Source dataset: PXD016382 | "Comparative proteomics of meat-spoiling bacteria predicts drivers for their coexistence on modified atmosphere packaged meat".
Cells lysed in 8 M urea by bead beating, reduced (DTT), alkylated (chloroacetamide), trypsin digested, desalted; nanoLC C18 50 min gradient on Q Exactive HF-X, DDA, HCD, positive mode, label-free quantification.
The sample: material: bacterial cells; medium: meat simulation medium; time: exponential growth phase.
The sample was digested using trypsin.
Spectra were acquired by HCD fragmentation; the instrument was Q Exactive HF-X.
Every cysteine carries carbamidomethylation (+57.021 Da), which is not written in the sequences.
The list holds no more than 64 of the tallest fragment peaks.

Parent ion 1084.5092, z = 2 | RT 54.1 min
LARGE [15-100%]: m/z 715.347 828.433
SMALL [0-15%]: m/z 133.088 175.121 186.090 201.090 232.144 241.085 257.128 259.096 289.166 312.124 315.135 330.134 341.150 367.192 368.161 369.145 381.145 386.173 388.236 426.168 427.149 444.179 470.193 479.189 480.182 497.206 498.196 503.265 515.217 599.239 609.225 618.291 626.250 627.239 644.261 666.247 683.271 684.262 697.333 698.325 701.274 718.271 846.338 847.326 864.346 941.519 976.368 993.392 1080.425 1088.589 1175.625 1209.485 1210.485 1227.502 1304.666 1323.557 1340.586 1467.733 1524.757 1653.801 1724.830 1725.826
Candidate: EEANAEGYESFIIPDDVGGR (secure)
Chemical formula: C93H138N24O36 | Monoisotopic mass: 2166.9706 Da | Explained intensity: 91% | Protein: Glucose-6-phosphate isomerase (pgi, A0A2R8A240) | Taxon: Carnobacterium divergens
Fragment assignments: 175.121 -> y1, 186.090 -> int(AN), 201.090 -> int(EA), 232.144 -> y2, 241.085 -> b2-18, 257.128 -> int(ANA), 259.096 -> b2, 289.166 -> y3, 312.124 -> b3-18, 315.135 -> int(EAN), 330.134 -> b3, 386.173 -> int(EANA), 388.236 -> y4, 426.168 -> b4-18, 427.149 -> b4-17, 444.179 -> b4, 497.206 -> b5-18, 503.265 -> y5, 515.217 -> b5, 618.291 -> y6, 626.250 -> b6-18, 627.239 -> b6-17, 644.261 -> b6, 683.271 -> b7-18, 684.262 -> b7-17, 697.333 -> y7-18, 698.325 -> y7-17, 715.347 -> y7, 828.433 -> y8, 846.338 -> b8-18, 847.326 -> b8-17, 864.346 -> b8, 941.519 -> y9, 976.368 -> b9-17, 993.392 -> b9, 1080.425 -> b10, 1088.589 -> y10, 1175.625 -> y11, 1209.485 -> b11-18, 1210.485 -> b11-18 M+1, 1227.502 -> b11, 1304.666 -> y12, 1323.557 -> b12-17, 1340.586 -> b12, 1467.733 -> y13, 1524.757 -> y14, 1653.801 -> y15, 1724.830 -> y16, 1725.826 -> y16 M+1